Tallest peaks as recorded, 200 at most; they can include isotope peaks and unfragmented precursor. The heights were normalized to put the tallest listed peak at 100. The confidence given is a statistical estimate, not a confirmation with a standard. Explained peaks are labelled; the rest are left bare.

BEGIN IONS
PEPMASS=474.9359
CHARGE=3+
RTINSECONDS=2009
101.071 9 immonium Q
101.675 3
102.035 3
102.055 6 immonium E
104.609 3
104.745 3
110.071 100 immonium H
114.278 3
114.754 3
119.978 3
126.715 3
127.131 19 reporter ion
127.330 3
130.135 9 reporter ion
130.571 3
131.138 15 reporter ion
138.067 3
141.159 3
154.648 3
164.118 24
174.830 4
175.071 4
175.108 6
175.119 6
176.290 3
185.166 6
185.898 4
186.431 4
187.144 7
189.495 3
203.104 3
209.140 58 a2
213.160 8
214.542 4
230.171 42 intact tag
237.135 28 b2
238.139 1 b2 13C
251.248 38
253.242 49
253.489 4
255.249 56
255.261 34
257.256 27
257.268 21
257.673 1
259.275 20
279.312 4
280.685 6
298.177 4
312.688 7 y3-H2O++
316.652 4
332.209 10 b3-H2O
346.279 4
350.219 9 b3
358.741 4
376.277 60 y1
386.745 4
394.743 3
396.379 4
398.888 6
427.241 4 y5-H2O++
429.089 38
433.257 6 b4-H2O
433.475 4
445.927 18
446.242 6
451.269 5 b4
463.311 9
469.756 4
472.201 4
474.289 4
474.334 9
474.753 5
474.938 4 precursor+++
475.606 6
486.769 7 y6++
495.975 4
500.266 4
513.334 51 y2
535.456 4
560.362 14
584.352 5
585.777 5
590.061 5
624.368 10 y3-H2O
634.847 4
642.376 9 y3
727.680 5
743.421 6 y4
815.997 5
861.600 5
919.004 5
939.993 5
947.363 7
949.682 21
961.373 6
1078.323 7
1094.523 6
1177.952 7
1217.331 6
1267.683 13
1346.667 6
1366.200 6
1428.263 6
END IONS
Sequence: HVITTQTEHK[+229.1629] (confidence 0.99)
Theoretical neutral mass: 1421.7830 Da
Bond coverage: 7 of 9
Organism: Cyprinodon variegatus

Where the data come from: Source organism: Cyprinodon variegatus. Experimental condition: run type: fraction series; material: liver; sex: male; TMT mix: 5 ethinyl estradiol 100 ng/L pools and 5 solvent control (DMSO) pools; time: 7 days exposure. Digestion enzyme: trypsin. Note that the instrument was LTQ Orbitrap Elite.